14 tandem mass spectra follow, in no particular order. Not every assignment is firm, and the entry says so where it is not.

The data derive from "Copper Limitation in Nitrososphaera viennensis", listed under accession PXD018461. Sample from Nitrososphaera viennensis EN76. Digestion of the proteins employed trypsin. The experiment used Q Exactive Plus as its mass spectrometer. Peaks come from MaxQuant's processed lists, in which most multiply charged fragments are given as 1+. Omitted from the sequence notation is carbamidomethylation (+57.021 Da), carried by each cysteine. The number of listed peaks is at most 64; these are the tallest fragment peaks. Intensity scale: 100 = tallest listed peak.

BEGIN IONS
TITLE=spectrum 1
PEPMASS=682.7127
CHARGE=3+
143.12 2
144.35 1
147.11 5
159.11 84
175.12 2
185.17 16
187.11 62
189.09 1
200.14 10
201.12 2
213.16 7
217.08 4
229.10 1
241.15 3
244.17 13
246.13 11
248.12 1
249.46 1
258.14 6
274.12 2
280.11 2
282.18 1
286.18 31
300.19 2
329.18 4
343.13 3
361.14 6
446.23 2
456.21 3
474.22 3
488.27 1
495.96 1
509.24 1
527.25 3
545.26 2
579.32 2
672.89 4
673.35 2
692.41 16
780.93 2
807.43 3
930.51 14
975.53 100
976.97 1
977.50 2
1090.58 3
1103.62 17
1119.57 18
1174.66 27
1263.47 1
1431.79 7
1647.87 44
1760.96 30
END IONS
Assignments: 175.12 [y1] | 579.32 [y4] | 692.41 [y5] | 807.43 [y6] | 975.53 [y8] | 488.27 [y8²⁺] | 1103.62 [y9] | 1174.66 [y10] | 672.89 [y12²⁺] | 1431.79 [y13] | 780.93 [y14²⁺] | 1647.87 [y15] | 1760.96 [y16] | 930.51 [y17²⁺] | 187.11 [b2] | 286.18 [b3] | 159.11 [a2] | 185.17 [int VI-CO] | 189.09 [int SE-CO] | 200.14 [int AK] | 201.12 [int IS] | 213.16 [int VI] | 217.08 [int SE] | 258.14 [int SGI] | 282.18 [int VIS-H2O] | 300.19 [int VIS] | 329.18 [int SGIA] | 361.14 [int SESG]
First choice: SVVISESGIAKPADIQYLR (0.99)
Taxon: Nitrososphaera viennensis

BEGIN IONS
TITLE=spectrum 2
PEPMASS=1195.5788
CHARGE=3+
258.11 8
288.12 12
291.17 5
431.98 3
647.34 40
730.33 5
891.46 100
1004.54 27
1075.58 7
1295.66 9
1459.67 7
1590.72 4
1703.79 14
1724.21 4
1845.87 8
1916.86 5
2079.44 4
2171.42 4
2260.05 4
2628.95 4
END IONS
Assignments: 291.17 [y3] | 647.34 [y7] | 891.46 [y9] | 1004.54 [y10] | 1075.58 [y11] | 1295.66 [y13] | 1459.67 [b13] | 730.33 [b13²⁺] | 1590.72 [b14] | 1703.79 [b15] | 1845.87 [b17] | 1916.86 [b18]
First choice: RLSQDELSESNAEMLAAASQSAGYALPFPTSASGK (0.90)
Taxon: Nitrososphaera viennensis

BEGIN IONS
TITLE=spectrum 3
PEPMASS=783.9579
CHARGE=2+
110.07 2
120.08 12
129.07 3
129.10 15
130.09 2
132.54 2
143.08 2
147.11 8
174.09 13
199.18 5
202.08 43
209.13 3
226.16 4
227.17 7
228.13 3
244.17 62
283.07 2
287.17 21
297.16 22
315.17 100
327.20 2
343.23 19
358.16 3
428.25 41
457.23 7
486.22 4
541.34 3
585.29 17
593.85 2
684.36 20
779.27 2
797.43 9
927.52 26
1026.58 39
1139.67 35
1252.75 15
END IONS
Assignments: 147.11 [y1] | 244.17 [y2] | 343.23 [y3] | 1026.58 [y9] | 1139.67 [y10] | 1252.75 [y11] | 202.08 [b2] | 315.17 [b3] | 428.25 [b4] | 541.34 [b5] | 129.10 [y1-H2O] | 130.09 [y1-NH3] | 226.16 [y2-H2O] | 297.16 [b3-H2O] | 174.09 [a2] | 287.17 [a3] | 199.18 [int LL-CO] | 227.17 [int LL] | 228.13 [int QV] | 327.20 [int QVV] | 358.16 [int DEI] | 457.23 [int IVDE] | 486.22 [int DEIQ]
First choice: NSLLIVDEIQVVPK (0.99)
Taxon: Nitrososphaera viennensis

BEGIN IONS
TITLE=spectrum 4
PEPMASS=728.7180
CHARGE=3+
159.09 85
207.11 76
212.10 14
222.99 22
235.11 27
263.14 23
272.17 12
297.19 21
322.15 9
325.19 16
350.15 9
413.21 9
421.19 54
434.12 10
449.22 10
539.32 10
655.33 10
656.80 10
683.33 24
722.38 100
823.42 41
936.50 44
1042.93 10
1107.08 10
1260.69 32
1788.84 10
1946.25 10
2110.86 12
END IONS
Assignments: 722.38 [y6] | 823.42 [y7] | 936.50 [y8] | 1260.69 [y12] | 235.11 [b2] | 421.19 [b3] | 683.33 [b5] | 207.11 [a2] | 655.33 [a5] | 212.10 [int PGG] | 263.14 [int YV] | 322.15 [int WY-CO] | 325.19 [int PGGI] | 350.15 [int WY] | 413.21 [int PVSE] | 449.22 [int WYV] | 539.32 [int PGGILT] | 159.09 [imm W]
First choice: SFWYVLQPGGILTPVSEYK (0.90)
Taxon: Nitrososphaera viennensis

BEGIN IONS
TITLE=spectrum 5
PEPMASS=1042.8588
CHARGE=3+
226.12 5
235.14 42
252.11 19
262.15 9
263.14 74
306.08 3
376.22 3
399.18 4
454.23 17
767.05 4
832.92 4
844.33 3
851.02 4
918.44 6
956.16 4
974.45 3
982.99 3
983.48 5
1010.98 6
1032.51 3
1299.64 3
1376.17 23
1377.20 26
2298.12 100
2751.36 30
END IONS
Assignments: 262.15 [y2] | 832.92 [y15²⁺] | 982.99 [y17²⁺] | 1032.51 [y18²⁺] | 2298.12 [y20] | 2751.36 [y25] | 1376.17 [y25²⁺] | 263.14 [b2] | 376.22 [b3] | 974.45 [y17-NH3²⁺] | 235.14 [a2] | 226.12 [int PGA] | 454.23 [int PGAID]
First choice: YVLPGAIDPHVHYGVYTPIDEAARTESR (0.90)
Taxon: Nitrososphaera viennensis

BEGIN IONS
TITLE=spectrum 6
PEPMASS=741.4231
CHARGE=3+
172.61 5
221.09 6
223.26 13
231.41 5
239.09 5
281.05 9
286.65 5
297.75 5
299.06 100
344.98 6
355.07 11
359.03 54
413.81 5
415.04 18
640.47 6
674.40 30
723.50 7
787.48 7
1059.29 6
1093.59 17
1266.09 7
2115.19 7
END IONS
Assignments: 1093.59 [y10] | 674.40 [b6] | 787.48 [b7]
First choice: RGSLLFLQTLGSENLLGLYK (0.60)

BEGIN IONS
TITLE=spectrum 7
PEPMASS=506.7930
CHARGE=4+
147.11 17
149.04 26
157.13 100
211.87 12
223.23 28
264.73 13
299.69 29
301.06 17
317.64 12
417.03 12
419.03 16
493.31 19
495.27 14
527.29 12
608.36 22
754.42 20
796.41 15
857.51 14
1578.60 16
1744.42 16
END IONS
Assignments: 147.11 [y1] | 857.51 [y8] | 493.31 [y9²⁺] | 527.29 [b5] | 754.42 [b8] | 608.36 [b6-H2O] | 157.13 [a2]
First choice: AIDRAVGAVGEKGLEGLLQK (0.90)
Taxon: Nitrososphaera viennensis

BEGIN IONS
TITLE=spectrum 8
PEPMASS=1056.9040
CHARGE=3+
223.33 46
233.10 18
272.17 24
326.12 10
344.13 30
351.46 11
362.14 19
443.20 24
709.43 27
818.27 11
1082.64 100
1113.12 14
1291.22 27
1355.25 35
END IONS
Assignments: 272.17 [y2] | 709.43 [y6] | 1082.64 [y9] | 1113.12 [y19²⁺] | 362.14 [b3] | 344.13 [b3-H2O] | 443.20 [b4-H2O] | 233.10 [a2]
First choice: EMTVQELIDEVKAQTKDKPYLPLNLPR (0.60)

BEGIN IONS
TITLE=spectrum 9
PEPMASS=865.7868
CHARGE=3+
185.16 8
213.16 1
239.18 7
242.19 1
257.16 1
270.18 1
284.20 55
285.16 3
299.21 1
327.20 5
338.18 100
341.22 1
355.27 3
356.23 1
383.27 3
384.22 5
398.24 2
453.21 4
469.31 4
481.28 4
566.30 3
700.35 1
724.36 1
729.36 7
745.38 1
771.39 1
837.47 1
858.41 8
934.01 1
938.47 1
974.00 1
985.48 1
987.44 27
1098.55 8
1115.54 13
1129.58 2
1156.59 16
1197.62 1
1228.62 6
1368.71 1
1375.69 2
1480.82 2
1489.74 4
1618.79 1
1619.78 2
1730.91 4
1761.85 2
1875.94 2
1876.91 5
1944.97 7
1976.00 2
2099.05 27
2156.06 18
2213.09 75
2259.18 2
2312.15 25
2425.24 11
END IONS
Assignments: 338.18 [y2] | 453.21 [y3] | 566.30 [y4] | 729.36 [y5] | 858.41 [y6] | 987.44 [y7] | 1115.54 [y8] | 1228.62 [y9] | 1375.69 [y10] | 1489.74 [y11] | 745.38 [y11²⁺] | 1618.79 [y12] | 1944.97 [y15] | 2099.05 [y17] | 2156.06 [y18] | 2213.09 [y19] | 2312.15 [y20] | 1156.59 [y20²⁺] | 771.39 [y20³⁺] | 2425.24 [y21] | 284.20 [b3] | 383.27 [b4] | 1480.82 [b15] | 934.01 [b18²⁺] | 1129.58 [b21²⁺] | 1098.55 [y19-NH3²⁺] | 355.27 [a4] | 185.16 [int IV-CO] | 213.16 [int IV] | 242.19 [int LK] | 270.18 [int IVG] | 327.20 [int PTK] | 384.22 [int GPTK] | 481.28 [int PGPTK] | 1619.78 [y12+i]
First choice: GIIVGGPGPTKENFLKEEYLDYR (0.99)
Taxon: Nitrososphaera viennensis

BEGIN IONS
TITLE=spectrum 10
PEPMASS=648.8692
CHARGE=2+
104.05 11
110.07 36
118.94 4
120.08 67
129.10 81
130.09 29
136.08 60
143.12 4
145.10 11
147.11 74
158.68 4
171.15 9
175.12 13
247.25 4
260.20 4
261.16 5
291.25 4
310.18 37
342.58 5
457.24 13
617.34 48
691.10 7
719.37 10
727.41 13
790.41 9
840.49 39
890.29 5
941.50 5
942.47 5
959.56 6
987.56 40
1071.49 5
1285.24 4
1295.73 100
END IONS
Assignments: 147.11 [y1] | 310.18 [y2] | 457.24 [y3] | 727.41 [b7] | 840.49 [b8] | 987.56 [b9] | 129.10 [y1-H2O] | 130.09 [y1-NH3] | 959.56 [a9] | 261.16 [int LF] | 120.08 [imm F] | 136.08 [imm Y]
First choice: TRAGELVLFYK (0.90)
Taxon: Nitrososphaera viennensis

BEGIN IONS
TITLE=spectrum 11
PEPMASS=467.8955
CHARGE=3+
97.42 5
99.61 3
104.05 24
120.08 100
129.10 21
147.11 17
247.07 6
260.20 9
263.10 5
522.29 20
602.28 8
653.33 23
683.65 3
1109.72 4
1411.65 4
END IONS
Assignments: 147.11 [y1] | 260.20 [y2] | 522.29 [y4] | 653.33 [y5] | 602.28 [b6] | 129.10 [y1-H2O] | 247.07 [int MD] | 263.10 [int DF] | 104.05 [imm M] | 120.08 [imm F]
First choice: SEKADAFMDFIK (0.90)
Taxon: Nitrososphaera viennensis

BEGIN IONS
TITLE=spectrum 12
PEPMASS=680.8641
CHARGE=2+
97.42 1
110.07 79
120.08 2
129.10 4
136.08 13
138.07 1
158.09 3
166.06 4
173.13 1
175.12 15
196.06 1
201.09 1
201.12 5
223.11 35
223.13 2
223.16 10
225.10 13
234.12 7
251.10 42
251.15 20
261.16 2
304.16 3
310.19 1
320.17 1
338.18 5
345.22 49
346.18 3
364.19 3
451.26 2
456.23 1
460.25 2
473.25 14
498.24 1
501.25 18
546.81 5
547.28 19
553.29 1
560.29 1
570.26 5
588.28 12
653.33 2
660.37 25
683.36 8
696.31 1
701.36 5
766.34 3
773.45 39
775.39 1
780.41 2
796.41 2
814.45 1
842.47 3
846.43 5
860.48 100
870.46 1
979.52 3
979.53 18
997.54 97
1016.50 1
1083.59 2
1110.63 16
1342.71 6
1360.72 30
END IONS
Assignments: 175.12 [y1] | 345.22 [y3] | 460.25 [y4] | 547.28 [y5] | 660.37 [y6] | 773.45 [y7] | 860.48 [y8] | 997.54 [y9] | 1110.63 [y10] | 251.10 [b2] | 364.19 [b3] | 501.25 [b4] | 588.28 [b5] | 701.36 [b6] | 814.45 [b7] | 1016.50 [b9] | 158.09 [y1-NH3] | 842.47 [y8-H2O] | 979.53 [y9-H2O] | 546.81 [y10-H2O²⁺] | 346.18 [b3-H2O] | 570.26 [b5-H2O] | 683.36 [b6-H2O] | 223.11 [a2] | 473.25 [a4] | 560.29 [a5] | 1360.72 [prec] | 173.13 [int SL-CO] | 201.12 [int SL] | 223.16 [int LH-CO] | 225.10 [int HS] | 251.15 [int LH] | 320.17 [int LHS-H2O] | 338.18 [int LHS] | 451.26 [int LHSL] | 110.07 [imm H] | 136.08 [imm Y]
First choice: SYLHSLLSDGLR (0.99)
Taxon: Nitrososphaera viennensis

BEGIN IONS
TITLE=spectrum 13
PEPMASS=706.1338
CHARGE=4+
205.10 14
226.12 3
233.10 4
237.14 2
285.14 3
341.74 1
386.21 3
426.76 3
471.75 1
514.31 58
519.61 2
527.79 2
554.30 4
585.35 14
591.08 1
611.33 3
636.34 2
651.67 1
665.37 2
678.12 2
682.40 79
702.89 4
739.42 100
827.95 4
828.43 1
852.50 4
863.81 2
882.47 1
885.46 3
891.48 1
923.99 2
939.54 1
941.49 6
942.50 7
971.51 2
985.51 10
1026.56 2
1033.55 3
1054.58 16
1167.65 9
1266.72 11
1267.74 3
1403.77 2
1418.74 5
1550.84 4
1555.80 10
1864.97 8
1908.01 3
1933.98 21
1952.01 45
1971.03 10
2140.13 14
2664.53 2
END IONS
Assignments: 514.31 [y4] | 585.35 [y5] | 682.40 [y6] | 739.42 [y7] | 852.50 [y8] | 426.76 [y8²⁺] | 939.54 [y9] | 636.34 [y13²⁺] | 1418.74 [y14] | 1555.80 [y15] | 827.95 [y16²⁺] | 863.81 [y25³⁺] | 233.10 [b2] | 941.49 [b9] | 1054.58 [b10] | 527.79 [b10²⁺] | 1167.65 [b11] | 1266.72 [b12] | 1403.77 [b13] | 1550.84 [b14] | 891.48 [b17²⁺] | 985.51 [b19²⁺] | 2140.13 [b21] | 665.37 [y6-NH3] | 882.47 [b17-H2O²⁺] | 1864.97 [b18-H2O] | 1952.01 [b19-H2O] | 1033.55 [b20-NH3²⁺] | 205.10 [a2] | 226.12 [int GPA] | 237.14 [int VH] | 285.14 [int HF] | 942.50 [b9+i]
First choice: TMPRPTSIGLIVHFSGSTSLGPAPNRK (0.99)
Taxon: Nitrososphaera viennensis

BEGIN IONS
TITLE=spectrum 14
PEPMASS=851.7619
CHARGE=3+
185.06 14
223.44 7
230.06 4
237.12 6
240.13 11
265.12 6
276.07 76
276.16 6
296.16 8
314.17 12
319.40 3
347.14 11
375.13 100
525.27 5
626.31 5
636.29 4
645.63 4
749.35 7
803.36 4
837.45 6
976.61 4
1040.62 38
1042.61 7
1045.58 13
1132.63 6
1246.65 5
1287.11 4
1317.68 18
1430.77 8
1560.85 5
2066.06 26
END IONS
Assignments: 276.16 [y2] | 1045.58 [y9] | 1132.63 [y10] | 1246.65 [y11] | 1317.68 [y12] | 1430.77 [y13] | 2066.06 [y18] | 276.07 [b2] | 375.13 [b3] | 347.14 [a3] | 237.12 [int TY-CO] | 265.12 [int TY] | 296.16 [int ELA-H2O] | 314.17 [int ELA]
First choice: CDVLTYEIELANSSALKQLEEK (0.90)
Taxon: Nitrososphaera viennensis